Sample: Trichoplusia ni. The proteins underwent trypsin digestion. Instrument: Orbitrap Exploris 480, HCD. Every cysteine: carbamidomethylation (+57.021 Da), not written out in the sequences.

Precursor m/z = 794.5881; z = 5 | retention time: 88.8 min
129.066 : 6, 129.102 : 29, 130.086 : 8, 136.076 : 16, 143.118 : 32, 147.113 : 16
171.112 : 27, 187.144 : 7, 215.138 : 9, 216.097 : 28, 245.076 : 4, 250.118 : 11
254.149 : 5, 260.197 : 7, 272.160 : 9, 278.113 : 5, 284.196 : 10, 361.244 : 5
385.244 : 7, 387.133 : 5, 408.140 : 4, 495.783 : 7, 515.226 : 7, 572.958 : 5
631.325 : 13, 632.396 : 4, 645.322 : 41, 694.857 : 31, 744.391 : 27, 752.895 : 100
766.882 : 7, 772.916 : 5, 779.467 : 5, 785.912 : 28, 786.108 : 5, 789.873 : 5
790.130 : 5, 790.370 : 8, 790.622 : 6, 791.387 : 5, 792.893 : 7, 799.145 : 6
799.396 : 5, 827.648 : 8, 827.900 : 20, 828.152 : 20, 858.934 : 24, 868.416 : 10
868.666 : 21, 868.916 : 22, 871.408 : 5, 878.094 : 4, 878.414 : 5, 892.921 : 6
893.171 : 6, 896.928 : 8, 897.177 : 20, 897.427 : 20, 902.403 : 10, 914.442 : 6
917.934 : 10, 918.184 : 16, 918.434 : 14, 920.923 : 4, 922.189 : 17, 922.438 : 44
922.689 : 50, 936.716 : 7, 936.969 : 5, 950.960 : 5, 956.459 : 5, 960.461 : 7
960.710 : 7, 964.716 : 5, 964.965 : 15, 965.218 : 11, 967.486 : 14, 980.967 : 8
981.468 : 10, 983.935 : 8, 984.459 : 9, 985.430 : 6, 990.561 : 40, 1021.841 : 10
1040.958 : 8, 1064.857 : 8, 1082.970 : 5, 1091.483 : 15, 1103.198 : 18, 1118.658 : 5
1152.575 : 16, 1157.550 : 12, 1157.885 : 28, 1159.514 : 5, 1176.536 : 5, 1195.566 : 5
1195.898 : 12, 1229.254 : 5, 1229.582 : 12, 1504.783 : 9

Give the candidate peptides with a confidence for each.
1) IGITNYDEYGLVREEQKDEPDPCEKPNFGTLTLK (99%)

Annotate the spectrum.
  129.102 y1-H2O
  130.086 y1-NH3
  136.076 Imm-Y
  143.118 a2
  147.113 y1
  171.112 b2
  254.149 internal GIT-H2O
  260.197 y2
  272.160 internal GIT
  284.196 b3
  361.244 y3
  385.244 b4
  387.133 internal PCE
  408.140 internal YDE
  495.783 y9^2
  515.226 internal PCEK
  572.958 y15^3
  632.396 y6
  645.322 b6-NH3
  752.895 y13^2
  779.467 y7
  858.934 y15^2
  868.416 b15-NH3^2
  914.442 y16-H2O^2
  967.486 y25^3
  980.967 y17^2
  981.468 y17^2 isotope
  990.561 y9
  1021.841 y26^3
  1064.857 y27^3
  1103.198 y28^3
  1118.658 y10
  1157.550 y29^3
  1157.885 y29^3 isotope
  1195.566 y30^3
  1195.898 y30^3 isotope
  1229.254 y31^3
  1229.582 y21-NH3^2
  1504.783 y13